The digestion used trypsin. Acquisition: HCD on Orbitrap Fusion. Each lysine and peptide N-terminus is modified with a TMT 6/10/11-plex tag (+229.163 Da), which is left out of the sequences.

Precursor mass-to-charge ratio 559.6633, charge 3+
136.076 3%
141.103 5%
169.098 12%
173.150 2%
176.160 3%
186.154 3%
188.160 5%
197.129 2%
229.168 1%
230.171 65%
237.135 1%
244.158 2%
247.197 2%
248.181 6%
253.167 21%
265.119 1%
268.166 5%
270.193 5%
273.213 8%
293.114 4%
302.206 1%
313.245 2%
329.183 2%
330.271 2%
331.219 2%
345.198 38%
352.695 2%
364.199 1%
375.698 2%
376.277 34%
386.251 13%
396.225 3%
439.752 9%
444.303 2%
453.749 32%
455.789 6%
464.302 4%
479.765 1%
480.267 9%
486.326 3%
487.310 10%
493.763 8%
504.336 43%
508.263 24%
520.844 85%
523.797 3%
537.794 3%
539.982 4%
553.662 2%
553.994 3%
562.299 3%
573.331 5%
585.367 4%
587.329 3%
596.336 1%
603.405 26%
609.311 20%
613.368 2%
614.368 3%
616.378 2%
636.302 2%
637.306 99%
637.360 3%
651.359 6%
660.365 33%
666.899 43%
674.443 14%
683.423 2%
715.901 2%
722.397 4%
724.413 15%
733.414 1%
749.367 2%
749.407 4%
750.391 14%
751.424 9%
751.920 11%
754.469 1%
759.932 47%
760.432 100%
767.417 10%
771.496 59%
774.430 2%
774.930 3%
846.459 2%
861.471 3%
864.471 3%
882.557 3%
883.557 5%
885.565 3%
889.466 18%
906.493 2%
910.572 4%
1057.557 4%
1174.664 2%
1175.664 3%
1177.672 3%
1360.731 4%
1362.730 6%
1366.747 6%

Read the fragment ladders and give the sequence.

The precursor ion at m/z 559.6633 carries charge 3+, so its neutral mass is 1675.968 Da.

Start at 19.018 (water plus a proton) and follow the y series from the C-terminus:
y1 376.277: +357.259 = K(+229.16)
y2 504.336: +128.059 = Q
y3 603.405: +99.069 = V
y4 674.443: +71.038 = A
y5 771.496: +97.053 = P
Difference between MH+ and the last y ion: 905.48 = a gap, not read here

b ladder, starting at 1.007 for a proton, read from the N-terminus:
b1 345.198: +344.191 = D with the terminal +229.16
b2 508.263: +163.065 = Y
b3 637.306: +129.043 = E
b4 750.391: +113.085 = L/I
b5 906.493: +156.102 = R

The peptide that matches is DYEIRPAVQK, with a calculated mass of 1675.966 Da. Telling L from I takes more than these masses.

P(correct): 0.99
Explained peaks: 637.306 b3, 520.844 y7++, 230.171 intact tag, 771.496 y5, 666.899 y9++, 504.336 y2, 345.198 b1, 376.277 y1, 453.749 b5++, 603.405 y3, 508.263 b2, 609.311 a3, 889.466 b5-NH3, 750.391 b4, 674.443 y4, 386.251 y5++, 169.098 int. PA, 487.310 y2-NH3, 480.267 a2, 493.763 b6-NH3++, 455.789 y6-NH3++, 651.359 b9++, 141.103 int. PA-CO, 270.193 int. IR, 268.166 int. PAV, 1057.557 b7-NH3, 585.367 y8++, 910.572 y6-NH3, 293.114 int. YE, 464.302 y6++, 722.397 a4, 587.329 b8++, 486.326 y2-H2O, 136.076 imm. Y, 537.794 b7++, 562.299 int. YEIR, 396.225 int. PAVQ, 553.994 precursor-NH3+++, 244.158 y2-NH3++, 906.493 b5, 553.662 precursor-H2O+++, 302.206 y3++, 265.119 int. YE-CO, 754.469 y5-NH3